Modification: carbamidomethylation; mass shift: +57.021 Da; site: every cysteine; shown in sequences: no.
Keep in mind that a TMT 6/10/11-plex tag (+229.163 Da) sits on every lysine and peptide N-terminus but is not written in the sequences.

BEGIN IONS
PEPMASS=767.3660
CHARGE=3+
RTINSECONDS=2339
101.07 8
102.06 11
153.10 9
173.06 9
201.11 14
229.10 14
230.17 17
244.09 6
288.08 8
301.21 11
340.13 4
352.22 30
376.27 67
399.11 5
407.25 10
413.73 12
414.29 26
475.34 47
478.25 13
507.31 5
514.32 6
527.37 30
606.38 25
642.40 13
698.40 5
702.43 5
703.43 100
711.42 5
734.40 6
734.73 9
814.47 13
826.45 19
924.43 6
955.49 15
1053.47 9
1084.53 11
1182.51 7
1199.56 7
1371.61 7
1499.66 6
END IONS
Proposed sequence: AILDS[+79.9663]DEEDGDQPMVK
Probability: 0.99
Modifications: phosphorylation on S5 | Explained intensity: 86% | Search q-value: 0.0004 | From protein: DNA ligase (lig1, B0S533) | Residues: 55-70 | Organism: Danio rerio
Marked peaks: 101.07 (Imm-Q) | 102.06 (Imm-E) | 173.06 (int DG) | 201.11 (int PM-CO) | 229.10 (int PM) | 230.17 (intact tag) | 244.09 (int DQ) | 288.08 (int DGD) | 301.21 (b1) | 352.22 (y4^2) | 376.27 (y1) | 414.29 (b2) | 475.34 (y2) | 527.37 (b3) | 606.38 (y3) | 642.40 (b4) | 703.43 (y4) | 711.42 (b5-H3PO4) | 814.47 (y5-NH3) | 826.45 (b6-H3PO4) | 924.43 (b6) | 955.49 (b7-H3PO4) | 1053.47 (b7) | 1084.53 (b8-H3PO4) | 1182.51 (b8) | 1199.56 (b9-H3PO4) | 1371.61 (b11-H3PO4) | 1499.66 (b12-H3PO4)

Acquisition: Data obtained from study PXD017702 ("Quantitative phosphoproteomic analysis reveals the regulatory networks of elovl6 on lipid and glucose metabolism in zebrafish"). The sample was obtained from Danio rerio. The peptides result from digestion with trypsin. Measured on Q Exactive Plus (HCD).